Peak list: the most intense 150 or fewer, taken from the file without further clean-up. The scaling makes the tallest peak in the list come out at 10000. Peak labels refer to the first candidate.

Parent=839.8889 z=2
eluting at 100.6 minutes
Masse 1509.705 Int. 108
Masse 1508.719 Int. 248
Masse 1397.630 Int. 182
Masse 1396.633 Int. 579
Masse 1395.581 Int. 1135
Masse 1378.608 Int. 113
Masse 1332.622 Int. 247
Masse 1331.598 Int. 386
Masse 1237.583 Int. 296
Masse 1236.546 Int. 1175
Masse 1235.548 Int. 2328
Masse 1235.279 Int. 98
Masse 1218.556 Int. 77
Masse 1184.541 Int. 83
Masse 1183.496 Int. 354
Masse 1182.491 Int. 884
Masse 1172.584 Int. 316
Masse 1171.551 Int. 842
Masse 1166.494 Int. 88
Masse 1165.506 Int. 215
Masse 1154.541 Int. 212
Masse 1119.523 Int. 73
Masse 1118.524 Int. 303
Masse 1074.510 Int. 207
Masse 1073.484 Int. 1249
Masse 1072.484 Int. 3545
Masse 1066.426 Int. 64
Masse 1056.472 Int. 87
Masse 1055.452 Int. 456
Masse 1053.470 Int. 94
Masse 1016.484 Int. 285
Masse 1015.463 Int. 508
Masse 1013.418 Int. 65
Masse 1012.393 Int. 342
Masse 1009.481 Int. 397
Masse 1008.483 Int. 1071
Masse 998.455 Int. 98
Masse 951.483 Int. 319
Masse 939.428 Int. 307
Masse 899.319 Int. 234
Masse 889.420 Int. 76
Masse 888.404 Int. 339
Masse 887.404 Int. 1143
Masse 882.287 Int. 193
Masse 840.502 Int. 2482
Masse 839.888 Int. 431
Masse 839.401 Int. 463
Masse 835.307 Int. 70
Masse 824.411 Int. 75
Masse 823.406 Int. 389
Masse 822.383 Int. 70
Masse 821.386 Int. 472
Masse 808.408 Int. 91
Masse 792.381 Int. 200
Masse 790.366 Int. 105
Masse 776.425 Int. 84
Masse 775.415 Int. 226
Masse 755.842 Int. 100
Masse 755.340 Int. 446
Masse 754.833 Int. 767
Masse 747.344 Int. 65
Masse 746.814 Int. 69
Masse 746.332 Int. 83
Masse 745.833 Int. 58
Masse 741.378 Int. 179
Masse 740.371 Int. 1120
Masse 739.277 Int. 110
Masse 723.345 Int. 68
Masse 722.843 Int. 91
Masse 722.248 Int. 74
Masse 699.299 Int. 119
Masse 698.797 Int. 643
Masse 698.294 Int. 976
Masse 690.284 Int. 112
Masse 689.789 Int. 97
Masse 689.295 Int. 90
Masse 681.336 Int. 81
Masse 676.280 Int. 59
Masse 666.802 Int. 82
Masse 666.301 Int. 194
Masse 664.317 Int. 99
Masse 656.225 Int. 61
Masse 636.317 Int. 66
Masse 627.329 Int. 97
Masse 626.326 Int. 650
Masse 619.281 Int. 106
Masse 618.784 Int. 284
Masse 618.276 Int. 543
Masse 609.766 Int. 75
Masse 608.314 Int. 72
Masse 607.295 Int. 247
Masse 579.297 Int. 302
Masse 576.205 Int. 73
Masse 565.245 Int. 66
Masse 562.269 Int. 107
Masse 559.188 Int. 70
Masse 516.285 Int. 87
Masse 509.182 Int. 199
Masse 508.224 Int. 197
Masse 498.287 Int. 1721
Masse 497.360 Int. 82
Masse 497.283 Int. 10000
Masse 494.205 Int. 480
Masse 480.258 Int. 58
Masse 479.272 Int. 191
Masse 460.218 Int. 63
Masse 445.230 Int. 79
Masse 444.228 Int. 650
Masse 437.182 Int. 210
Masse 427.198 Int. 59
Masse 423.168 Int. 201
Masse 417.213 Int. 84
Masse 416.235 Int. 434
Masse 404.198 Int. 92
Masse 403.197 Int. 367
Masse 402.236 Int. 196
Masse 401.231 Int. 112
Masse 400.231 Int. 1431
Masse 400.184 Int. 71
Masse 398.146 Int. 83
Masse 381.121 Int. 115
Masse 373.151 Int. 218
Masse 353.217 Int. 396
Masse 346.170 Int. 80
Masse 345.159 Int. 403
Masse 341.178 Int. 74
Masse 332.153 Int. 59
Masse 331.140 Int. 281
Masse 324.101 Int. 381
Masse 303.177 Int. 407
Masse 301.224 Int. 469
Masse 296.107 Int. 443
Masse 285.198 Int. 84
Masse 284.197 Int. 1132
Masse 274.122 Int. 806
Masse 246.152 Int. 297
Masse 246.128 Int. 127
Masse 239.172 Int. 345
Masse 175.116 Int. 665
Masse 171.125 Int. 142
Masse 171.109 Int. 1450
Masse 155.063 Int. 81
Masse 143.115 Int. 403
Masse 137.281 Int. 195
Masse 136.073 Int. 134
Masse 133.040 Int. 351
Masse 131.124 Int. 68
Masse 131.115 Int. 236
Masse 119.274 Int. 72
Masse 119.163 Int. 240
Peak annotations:
497.283  y5
1072.484  y10
1235.548  y11
498.287  y5 isotope
400.231  y4
1073.484  y10 isotope
1236.546  y11 isotope
887.404  y8
1395.581  y12
284.197  b3
740.371  y7
1008.483  y10-CH4SO
698.294  y12²⁺
1182.491  b10
1171.551  y11-CH4SO
274.122  int(LC[Carbamidomethyl])
754.833  y13²⁺
444.228  b4
626.326  y6
698.797  y12²⁺ isotope
618.276  y11²⁺
1015.463  y9
494.205  int(LC[Carbamidomethyl]YG)
1055.452  y10-NH3
755.340  y13²⁺ isotope
296.107  int(C[Carbamidomethyl]Y-CO)
416.235  a4
839.888  precursor²⁺
303.177  y3
345.159  int(ALC[Carbamidomethyl])
1009.481  y10-CH4SO isotope
823.406  y8-CH4SO
324.101  int(C[Carbamidomethyl]Y)
1183.496  b10 isotope
888.404  y8 isotope
579.297  a5
618.784  y11²⁺ isotope
607.295  b5
437.182  int(LC[Carbamidomethyl]Y)
509.182  int(C[Carbamidomethyl]YGQ)
508.224  int(ALC[Carbamidomethyl]Y)
741.378  y7 isotope
136.073  imm(Y)
246.128  int(LC[Carbamidomethyl]-CO)
699.299  y12²⁺ 2nd isotope
381.121  int(C[Carbamidomethyl]YG)
401.231  y4 isotope
619.281  y11²⁺ 2nd isotope
755.842  y13²⁺ 2nd isotope
664.317  b6
627.329  y6 isotope
285.198  b3 isotope
746.332  y13-H2O²⁺ isotope
445.230  b4 isotope
609.766  y11-NH3²⁺
824.411  y8-CH4SO isotope
608.314  y6-H2O
636.317  a6
745.833  y13-H2O²⁺
480.258  y5-NH3
Best hit: VALC[Carbamidomethyl]YGQM[Oxidation]NEPPGAR
Estimated confidence: 99%
Modifications: carbamidomethylation on C4 and oxidation on M8
Error: +1.7 ppm
Cleavages seen: 11 of 14
Measured neutral mass: 1677.763 Da
Order not shown by the fragments: V1-A2, G13-R15

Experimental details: enzyme=trypsin. Instrument: Q Exactive, HCD.